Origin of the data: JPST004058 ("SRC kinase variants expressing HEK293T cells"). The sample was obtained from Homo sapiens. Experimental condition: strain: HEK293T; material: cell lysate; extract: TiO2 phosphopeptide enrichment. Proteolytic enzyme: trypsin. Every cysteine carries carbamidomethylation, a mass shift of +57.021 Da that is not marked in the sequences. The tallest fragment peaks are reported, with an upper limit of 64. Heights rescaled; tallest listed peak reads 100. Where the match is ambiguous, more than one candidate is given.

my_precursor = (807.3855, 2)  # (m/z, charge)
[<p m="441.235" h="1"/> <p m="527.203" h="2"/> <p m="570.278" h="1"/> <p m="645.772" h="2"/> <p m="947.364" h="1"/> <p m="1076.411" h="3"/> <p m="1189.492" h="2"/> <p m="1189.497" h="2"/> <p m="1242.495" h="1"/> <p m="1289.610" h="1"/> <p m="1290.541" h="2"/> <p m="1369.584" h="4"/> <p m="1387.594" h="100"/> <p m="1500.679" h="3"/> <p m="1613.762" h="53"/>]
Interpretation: IIPTLEEYQHY(ph)K - probable, 95%; alternatively IIPTLEEY(ph)QHYK - outside chance, 5%
Mods: phosphorylation on Y11; Precursor mass error: +1.6 ppm; Bond coverage: 7 of 11; Source protein: Isoform 3 of Heterogeneous nuclear ribonucleoprotein K (HNRNPK, P61978-3); Species: Homo sapiens
Fragment annotation, assuming the first:
441.235: internal PTLE
527.203: y3
570.278: internal PTLEE
645.772: y9 2+
947.364: y6
1076.411: y7
1189.492: y8
1290.541: y9
1369.584: y10-H2O
1387.594: y10
1500.679: y11
1613.762: precursor